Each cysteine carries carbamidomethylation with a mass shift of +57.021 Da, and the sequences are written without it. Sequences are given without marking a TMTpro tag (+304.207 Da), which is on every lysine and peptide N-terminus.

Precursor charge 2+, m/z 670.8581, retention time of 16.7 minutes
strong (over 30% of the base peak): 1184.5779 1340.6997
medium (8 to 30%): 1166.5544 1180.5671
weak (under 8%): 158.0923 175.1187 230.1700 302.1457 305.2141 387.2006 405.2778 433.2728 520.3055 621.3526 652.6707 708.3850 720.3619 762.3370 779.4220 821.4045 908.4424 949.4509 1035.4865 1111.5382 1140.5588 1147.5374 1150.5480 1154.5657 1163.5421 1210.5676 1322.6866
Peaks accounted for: y1-NH3 (158.0923); y1 (175.1187); cleaved tag (305.2141); a1 (405.2778); b1 (433.2728); b2 (520.3055); b3 (621.3526); b4 (708.3850); y7 (720.3619); b5 (779.4220); y8 (821.4045); y9 (908.4424); precursor (1340.6997)
Hits:
1. QSTSASQTAR 90%
Modified residues: only the fixed ones
Formula: C47[13C]7H94N16[15N]2O21
Mass error: +0.0 ppm
Share of listed intensity explained: 30%
Bonds covered: 6 of 9
Protein match: Phospholipid-transporting ATPase VA (Atp10a, O54827)
Species: Mus musculus

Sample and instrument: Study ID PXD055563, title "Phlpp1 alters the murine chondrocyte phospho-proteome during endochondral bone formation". The material is from Mus musculus. Conditions of this sample: material: chondrocytes; extract: total protein (unenriched); fraction: 04. The sample was digested using trypsin. The data come from Orbitrap Fusion Lumos.